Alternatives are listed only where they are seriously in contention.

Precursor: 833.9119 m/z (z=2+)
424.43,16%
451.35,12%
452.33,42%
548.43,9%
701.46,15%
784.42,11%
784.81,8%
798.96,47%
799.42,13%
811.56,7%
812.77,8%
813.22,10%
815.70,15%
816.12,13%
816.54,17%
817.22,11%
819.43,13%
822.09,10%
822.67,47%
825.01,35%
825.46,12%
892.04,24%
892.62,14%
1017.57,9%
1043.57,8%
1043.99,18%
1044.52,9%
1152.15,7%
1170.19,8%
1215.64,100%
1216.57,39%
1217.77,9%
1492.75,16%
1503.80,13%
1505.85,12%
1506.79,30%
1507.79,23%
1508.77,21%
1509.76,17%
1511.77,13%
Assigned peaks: {"y10": 1215.64, "b1": 452.33, "b10": 1492.75, "a1": 424.43, "y8 or b6": 1017.57, "parent-H2O++": 825.01, "y10 M+1": 1216.57}
Suggested sequence: [+304.2071]-FPTGYFSIC[+57.0215]DR, probability 0.90
Molecular formula: C70[13C]7H112N16[15N]2O21S | Matched intensity: 34% | Bond coverage: 2 of 10 | Source protein: Zinc finger CCCH domain-containing protein 7A (ZC3H7A, Q8IWR0) | Location: 899-909 | Organism: Homo sapiens | Neutral mass: 1665.809 Da

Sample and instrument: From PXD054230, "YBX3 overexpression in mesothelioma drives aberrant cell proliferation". The biological material was derived from Homo sapiens. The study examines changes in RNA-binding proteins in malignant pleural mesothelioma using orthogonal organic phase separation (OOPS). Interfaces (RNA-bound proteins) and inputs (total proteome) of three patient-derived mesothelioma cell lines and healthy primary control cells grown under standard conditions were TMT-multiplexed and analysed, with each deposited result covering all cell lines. OOPS (AGPC phase partition) interfaces and inputs solubilised in RapiGest, reduced, alkylated, trypsin digested, TMTpro labelled, high-pH reverse-phase fractionated; nano-LC C18 on Orbitrap Eclipse, DDA with TMT MS2/MS3. The sample: material: cultured cells; extract: OOPS interface (RNA-bound proteins); mixed conditions: mesothelioma patient-derived cell lines 7T, 8T, 13T and healthy primary control cells. Digest: trypsin. Fragmentation technique: CID. Fragment tolerance: 0.5 m/z.